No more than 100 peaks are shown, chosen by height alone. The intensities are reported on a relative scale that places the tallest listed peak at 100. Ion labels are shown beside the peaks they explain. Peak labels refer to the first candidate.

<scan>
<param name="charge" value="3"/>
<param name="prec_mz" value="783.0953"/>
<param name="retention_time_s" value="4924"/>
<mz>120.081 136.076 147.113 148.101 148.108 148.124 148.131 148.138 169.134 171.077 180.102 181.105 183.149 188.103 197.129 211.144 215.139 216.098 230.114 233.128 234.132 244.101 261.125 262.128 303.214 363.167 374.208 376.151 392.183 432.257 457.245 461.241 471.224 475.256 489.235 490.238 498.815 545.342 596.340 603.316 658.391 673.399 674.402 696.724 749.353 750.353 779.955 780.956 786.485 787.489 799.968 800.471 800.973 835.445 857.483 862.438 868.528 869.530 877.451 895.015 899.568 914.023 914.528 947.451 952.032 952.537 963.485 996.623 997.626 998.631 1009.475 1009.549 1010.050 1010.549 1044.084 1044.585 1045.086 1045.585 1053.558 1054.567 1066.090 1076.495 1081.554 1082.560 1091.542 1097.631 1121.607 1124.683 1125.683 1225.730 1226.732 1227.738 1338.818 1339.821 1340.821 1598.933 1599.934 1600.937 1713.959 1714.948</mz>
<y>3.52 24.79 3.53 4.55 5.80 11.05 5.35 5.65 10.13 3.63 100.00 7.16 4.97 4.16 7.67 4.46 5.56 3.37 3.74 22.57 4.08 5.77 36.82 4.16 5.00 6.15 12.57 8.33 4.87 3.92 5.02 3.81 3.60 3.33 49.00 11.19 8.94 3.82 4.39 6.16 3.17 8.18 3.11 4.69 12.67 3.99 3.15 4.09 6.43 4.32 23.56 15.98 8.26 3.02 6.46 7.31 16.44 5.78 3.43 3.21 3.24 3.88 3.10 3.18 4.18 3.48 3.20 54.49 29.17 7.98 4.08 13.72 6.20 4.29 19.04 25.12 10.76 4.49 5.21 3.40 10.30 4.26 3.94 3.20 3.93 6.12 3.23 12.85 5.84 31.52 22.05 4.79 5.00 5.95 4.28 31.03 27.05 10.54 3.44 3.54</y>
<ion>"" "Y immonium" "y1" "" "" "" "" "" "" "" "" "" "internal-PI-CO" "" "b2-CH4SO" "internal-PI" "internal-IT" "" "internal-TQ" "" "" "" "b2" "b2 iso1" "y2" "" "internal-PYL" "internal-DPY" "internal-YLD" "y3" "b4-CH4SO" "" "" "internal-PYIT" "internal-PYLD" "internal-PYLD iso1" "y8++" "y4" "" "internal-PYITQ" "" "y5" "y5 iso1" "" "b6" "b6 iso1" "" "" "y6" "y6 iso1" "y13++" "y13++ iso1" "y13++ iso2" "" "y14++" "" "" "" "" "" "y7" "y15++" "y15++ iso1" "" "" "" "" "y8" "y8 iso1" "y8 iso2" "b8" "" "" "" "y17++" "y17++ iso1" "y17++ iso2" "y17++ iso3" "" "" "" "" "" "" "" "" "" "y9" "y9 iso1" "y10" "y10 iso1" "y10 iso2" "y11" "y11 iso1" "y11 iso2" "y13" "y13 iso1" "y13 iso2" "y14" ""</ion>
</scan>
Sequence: LM(ox)PYLDPYITQPIIQIERK (99%)
Mods: oxidation on M2 | Error: -0.7 ppm | Intensity explained: 64% | Backbone bonds with an ion: 15 of 18 | Organism: Homo sapiens

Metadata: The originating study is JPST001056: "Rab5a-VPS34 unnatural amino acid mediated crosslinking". The sample derives from Homo sapiens. The sample: material: SDS-PAGE gel band of crosslinked product (~126 kDa); treatment: crosslinking with Rab5a(Q79L)-GTP carrying BrCO6K at position 84; crosslinking partner: VPS34 complex II. Digestion protease: trypsin. For these measurements the instrument was Orbitrap Fusion Lumos.